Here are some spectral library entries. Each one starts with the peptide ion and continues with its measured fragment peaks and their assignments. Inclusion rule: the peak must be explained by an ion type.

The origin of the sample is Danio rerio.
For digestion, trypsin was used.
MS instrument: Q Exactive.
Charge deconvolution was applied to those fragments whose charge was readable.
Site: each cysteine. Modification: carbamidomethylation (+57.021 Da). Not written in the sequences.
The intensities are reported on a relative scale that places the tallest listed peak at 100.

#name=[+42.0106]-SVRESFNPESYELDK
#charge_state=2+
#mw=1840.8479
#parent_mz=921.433
# m/z	rel. int.	Annotation
102.055	2	a1
120.081	2	imm F
129.102	8	y1-H2O
130.086	6	y1-NH3
136.076	9	imm Y
147.113	10	y1
227.103	2	internal-PE
262.140	11	y2
293.113	2	internal-YE
375.223	7	y3
504.268	4	y4
667.325	3	y5
748.364	3	b6
754.362	4	y6
862.403	20	b7
980.451	6	y8
1088.498	7	b9
1175.529	4	b10
1310.599	3	y11-H2O
1338.591	4	b11
1439.624	3	y12-H2O
1467.635	5	b12
1841.853	100	parent
Chance of being right: 0.99